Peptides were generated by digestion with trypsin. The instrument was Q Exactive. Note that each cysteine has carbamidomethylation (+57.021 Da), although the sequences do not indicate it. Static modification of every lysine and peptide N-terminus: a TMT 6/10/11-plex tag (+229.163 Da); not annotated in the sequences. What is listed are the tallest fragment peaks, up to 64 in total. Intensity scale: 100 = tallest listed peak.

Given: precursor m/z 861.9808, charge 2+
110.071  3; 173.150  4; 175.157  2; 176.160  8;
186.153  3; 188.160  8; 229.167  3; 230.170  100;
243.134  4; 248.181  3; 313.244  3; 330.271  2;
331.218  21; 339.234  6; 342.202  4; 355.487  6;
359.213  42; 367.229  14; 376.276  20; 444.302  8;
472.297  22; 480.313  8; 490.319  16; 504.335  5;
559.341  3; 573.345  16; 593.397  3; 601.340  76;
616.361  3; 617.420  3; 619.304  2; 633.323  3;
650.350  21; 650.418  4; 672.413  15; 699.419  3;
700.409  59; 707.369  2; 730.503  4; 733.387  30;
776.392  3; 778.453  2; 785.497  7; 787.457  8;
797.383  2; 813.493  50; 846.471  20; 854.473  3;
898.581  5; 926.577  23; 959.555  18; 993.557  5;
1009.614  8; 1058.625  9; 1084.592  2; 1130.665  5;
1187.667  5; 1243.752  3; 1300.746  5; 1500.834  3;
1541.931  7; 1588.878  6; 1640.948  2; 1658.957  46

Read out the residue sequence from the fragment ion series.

The precursor, m/z 861.9808 with charge state 2+, has neutral mass 1721.947 Da.

With water plus a proton (19.018) as the starting point, the y ladder from the C-terminus reads:
y1 376.276: +357.258 = K(+229.16)
y2 490.319: +114.043 = N
y3 650.350: +160.031 = C(+57.02)
y4 797.383: +147.033 = M(+15.99)
Subtract the last y ion from the whole peptide (MH+): 925.57 = an open gap

The b-ion series, read from the N-terminus, with a start of 1.007 (one proton):
b1 359.213: +358.206 = E with the terminal +229.16
b2 472.297: +113.084 = L/I
b3 601.340: +129.043 = E
b4 700.409: +99.069 = V
b5 813.493: +113.084 = L/I
b6 926.577: +113.084 = L/I

ELEVLLM(+15.99)CNK matches; calculated mass 1721.946 Da. The ladders do not distinguish L from I.

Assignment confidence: confident, 99%
Identified fragments:
376.276 y1+
490.319 y2+
650.350 y3+
797.383 y4+
359.213 b1+
472.297 b2+
601.340 b3+
700.409 b4+
813.493 b5+
926.577 b6+
633.323 y3-NH3+
733.387 y4-CH4SO+
846.471 y5-CH4SO+
959.555 y6-CH4SO+
1058.625 y7-CH4SO+
1187.667 y8-CH4SO+
1300.746 y9-CH4SO+
1009.614 b7-CH4SO+
331.218 a1+
444.302 a2+
573.345 a3+
672.413 a4+
785.497 a5+
898.581 a6+
243.134 int LE
342.202 int LEV
230.170 whole tag